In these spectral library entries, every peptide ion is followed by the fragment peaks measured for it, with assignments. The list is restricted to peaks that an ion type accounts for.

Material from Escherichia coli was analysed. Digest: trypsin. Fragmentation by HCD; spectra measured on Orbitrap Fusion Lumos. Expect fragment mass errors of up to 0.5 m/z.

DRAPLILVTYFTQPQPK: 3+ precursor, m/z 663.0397
#1 {120.17, 0.218} "imm. F"
#2 {129.23, 0.070} "y1-H2O"
#3 {136.16, 0.465} "imm. Y"
#4 {226.20, 0.299} "y2-H2O"
#5 {244.26, 0.542} "y2"
#6 {333.74, 0.066} "b6^2"
#7 {354.25, 0.053} "y3-H2O"
#8 {355.26, 0.074} "y3-NH3"
#9 {390.46, 0.176} "b7^2"
#10 {439.81, 0.058} "b8^2"
#11 {469.30, 0.649} "y4"
#12 {470.32, 0.188} "y4+i"
#13 {481.49, 0.110} "b9-H2O^2"
#14 {490.63, 0.106} "b9^2"
#15 {525.39, 0.057} "a5"
#16 {553.39, 0.328} "b5"
#17 {554.33, 0.107} "b5+i"
#18 {579.44, 0.060} "y5-H2O"
#19 {580.39, 0.163} "y5-NH3"
#20 {597.38, 0.056} "y5"
#21 {638.44, 0.173} "a6"
#22 {666.44, 1.000} "b6"
#23 {667.42, 0.382} "b6+i"
#24 {698.51, 0.275} "y6"
#25 {699.48, 0.103} "y6+i"
#26 {751.60, 0.170} "a7 or b13-NH3^2"
#27 {779.57, 0.761} "b7"
#28 {780.56, 0.341} "b7+i"
#29 {845.53, 0.349} "y7"
#30 {846.54, 0.206} "y7+i"
#31 {878.61, 0.177} "b8"
#32 {879.64, 0.097} "b8+i"
#33 {961.65, 0.228} "b9-H2O"
#34 {962.65, 0.132} "b9-H2O+i"
#35 {979.69, 0.115} "b9"
#36 {980.67, 0.063} "b9+i"
#37 {1008.56, 0.178} "y8"
#38 {1009.57, 0.102} "y8+i"
#39 {1109.64, 0.185} "y9"
#40 {1110.60, 0.126} "y9+i"
#41 {1142.73, 0.057} "b10"
Posterior probability: 0.99

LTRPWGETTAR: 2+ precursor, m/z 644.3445
#1 {158.18, 0.131} "y1-NH3"
#2 {159.16, 0.088} "imm. W"
#3 {175.15, 0.500} "y1"
#4 {187.13, 0.126} "a2"
#5 {197.11, 0.081} "b2-H2O"
#6 {215.18, 0.244} "b2"
#7 {229.19, 0.121} "y2-NH3"
#8 {246.19, 0.220} "y2"
#9 {343.20, 0.084} "a3"
#10 {354.19, 0.078} "b3-NH3"
#11 {371.30, 0.468} "b3"
#12 {372.25, 0.081} "b3+i"
#13 {448.28, 0.213} "y4"
#14 {459.33, 0.238} "y8^2"
#15 {537.30, 0.072} "y9^2"
#16 {626.41, 0.129} "a5"
#17 {634.38, 0.194} "y6"
#18 {635.53, 0.439} "precursor-H2O^2"
#19 {812.42, 0.066} "a7"
#20 {820.51, 0.104} "y7"
#21 {840.46, 0.159} "b7"
#22 {841.48, 0.087} "b7+i"
#23 {900.46, 0.091} "y8-NH3"
#24 {917.51, 1.000} "y8"
#25 {918.46, 0.426} "y8+i"
#26 {1042.59, 0.075} "b9"
#27 {1085.63, 0.172} "a10"
#28 {1113.67, 0.108} "b10"
Posterior probability: 0.99

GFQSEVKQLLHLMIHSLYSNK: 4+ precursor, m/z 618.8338
#1 {110.18, 0.206} "imm. H"
#2 {120.15, 1.000} "imm. F"
#3 {129.13, 0.651} "y1-H2O"
#4 {136.11, 0.337} "imm. Y"
#5 {147.15, 0.197} "y1"
#6 {177.12, 0.829} "a2"
#7 {205.16, 0.215} "b2"
#8 {244.13, 0.202} "y2-NH3"
#9 {261.18, 0.197} "y2"
#10 {348.28, 0.205} "y3"
#11 {424.81, 0.260} "y7^2"
#12 {511.32, 0.192} "y4"
#13 {711.39, 0.273} "y6"
#14 {714.44, 0.317} "y18^3"
#15 {756.57, 0.186} "b13^2"
#16 {848.58, 0.193} "y7"
#17 {981.48, 0.166} "b17^2"
Posterior probability: 0.99

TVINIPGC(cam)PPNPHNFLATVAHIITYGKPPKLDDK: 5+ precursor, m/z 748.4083
#1 {110.40, 0.338} "imm. H"
#2 {120.42, 0.188} "imm. F"
#3 {136.41, 0.226} "imm. Y"
#4 {173.46, 0.859} "a2"
#5 {183.39, 0.182} "b2-H2O"
#6 {201.43, 0.798} "b2"
#7 {262.37, 0.278} "y2"
#8 {314.44, 0.194} "b3"
#9 {406.88, 0.139} "y7^2"
#10 {410.49, 0.200} "b4-H2O"
#11 {428.45, 0.371} "b4"
#12 {541.51, 0.181} "b5"
#13 {715.56, 0.167} "y6"
#14 {794.57, 0.151} "y7-H2O"
#15 {812.61, 1.000} "y7"
#16 {813.65, 0.552} "y7+i"
#17 {860.58, 0.176} "b24^3"
#18 {929.89, 0.171} "y25^3"
#19 {962.03, 0.329} "y26^3"
#20 {997.67, 0.162} "y9"
#21 {1261.79, 0.234} "y11"
#22 {1262.80, 0.163} "y11+i"
#23 {1374.82, 0.201} "y12"
#24 {1375.80, 0.143} "y12+i"
Posterior probability: 0.90